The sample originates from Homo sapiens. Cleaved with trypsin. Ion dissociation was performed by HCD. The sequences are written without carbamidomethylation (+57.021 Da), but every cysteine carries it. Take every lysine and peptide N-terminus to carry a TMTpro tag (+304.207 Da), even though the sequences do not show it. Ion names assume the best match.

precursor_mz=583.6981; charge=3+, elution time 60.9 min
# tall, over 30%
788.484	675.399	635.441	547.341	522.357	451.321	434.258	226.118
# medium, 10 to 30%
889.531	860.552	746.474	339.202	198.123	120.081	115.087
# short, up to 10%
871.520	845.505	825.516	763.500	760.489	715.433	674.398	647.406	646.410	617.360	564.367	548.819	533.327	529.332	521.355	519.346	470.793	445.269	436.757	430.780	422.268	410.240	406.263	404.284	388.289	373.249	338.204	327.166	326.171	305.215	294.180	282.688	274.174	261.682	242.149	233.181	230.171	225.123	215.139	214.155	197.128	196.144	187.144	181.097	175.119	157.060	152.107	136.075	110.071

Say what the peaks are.
b3 at 675.399; y2 at 522.357; internal-PQ at 226.118; y3 at 635.441; b2 at 547.341; b1 at 434.258; y1 at 451.321; b4 at 788.484; y5 at 860.552; b5 at 889.531; internal-PQ-CO at 198.123; y4-NH3 at 746.474; internal-PQI at 339.202; y5^2 at 430.780; b5-H2O at 871.520; a3 at 647.406; cleaved tag at 305.215; a4 at 760.489; y5-NH3^2 at 422.268; y4 at 763.500; a2 at 519.346; internal-LT-H2O at 197.128; a1 at 406.263; internal-IQ-CO at 214.155; internal-IQ at 242.149; internal-LT at 215.139; y2^2 at 261.682; internal-PQIA at 410.240; internal-TPQ at 327.166; internal-LT-CO at 187.144; b2-H2O at 529.332

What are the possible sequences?
EIQLTPQIAK (0.99)

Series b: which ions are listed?
b1, b2, b3, b4 and b5.

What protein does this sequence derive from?
Lysine-specific histone demethylase 2 (KDM1B, Q8NB78), residues 156 to 165.

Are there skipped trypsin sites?
No missed sites.

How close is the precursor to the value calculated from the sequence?
+1.8 ppm, based on a calculated m/z of 583.6970.